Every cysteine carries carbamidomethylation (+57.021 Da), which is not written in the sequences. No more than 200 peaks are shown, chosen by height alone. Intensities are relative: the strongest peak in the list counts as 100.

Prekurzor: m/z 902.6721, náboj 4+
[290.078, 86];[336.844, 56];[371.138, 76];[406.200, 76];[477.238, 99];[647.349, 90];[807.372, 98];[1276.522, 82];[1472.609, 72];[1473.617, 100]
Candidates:
1. QVCEYDVGRGEPVIYEIKNDICYCGLASSGR [0.60]
Observed mass: 3606.659 Da
Ions assigned:
ion	m/z
internal CE	290.078
b3-NH3	371.138
y4	406.200
y5	477.238
y7	647.349
y8	807.372
b11-NH3	1276.522
y13	1472.609
y13 13C	1473.617

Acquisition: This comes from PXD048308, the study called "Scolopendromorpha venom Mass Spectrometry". Sample details: organism: Hemiscolopendra marginata; material: whole venom; extract: tryptic digest with spiked E. coli protein standards. The protease here was trypsin. The instrument used was Q Exactive HF.